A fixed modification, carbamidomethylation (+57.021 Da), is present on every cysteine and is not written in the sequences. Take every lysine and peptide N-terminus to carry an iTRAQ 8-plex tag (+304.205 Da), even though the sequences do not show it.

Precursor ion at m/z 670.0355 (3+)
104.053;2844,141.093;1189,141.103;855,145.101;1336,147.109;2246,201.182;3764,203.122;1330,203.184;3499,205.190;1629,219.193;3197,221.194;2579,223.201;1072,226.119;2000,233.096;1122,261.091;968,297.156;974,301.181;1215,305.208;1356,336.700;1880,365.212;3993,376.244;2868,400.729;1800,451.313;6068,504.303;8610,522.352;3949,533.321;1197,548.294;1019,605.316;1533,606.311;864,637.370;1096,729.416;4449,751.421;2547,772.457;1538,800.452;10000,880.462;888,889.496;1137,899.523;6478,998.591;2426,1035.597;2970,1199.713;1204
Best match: AQPAGAVVMEGGNAK (near certain, 99%)
Mods: only the fixed ones; Molecular formula: C72[13C]14H146N24[15N]2O26S; Cleavages seen: 8 of 14; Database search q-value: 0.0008
Fragment assignments: 451.313 -> y1, 522.352 -> y2, 376.244 -> b1, 504.303 -> b2, 729.416 -> b5, 800.452 -> b6, 899.523 -> b7, 998.591 -> b8, 772.457 -> a6, 226.119 -> QP internal, 233.096 -> ME-CO internal, 261.091 -> ME internal, 297.156 -> QPA internal, 104.053 -> Imm-M, 305.208 -> intact tag

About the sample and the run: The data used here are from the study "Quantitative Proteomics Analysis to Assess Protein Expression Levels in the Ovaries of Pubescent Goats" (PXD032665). The sample comes from Capra hircus. Recorded for this sample: strain: Anhui white goat; material: ovary; itraq mix: prepubertal and pubertal ovaries. The proteins had been digested by trypsin. Measured on Q Exactive HF.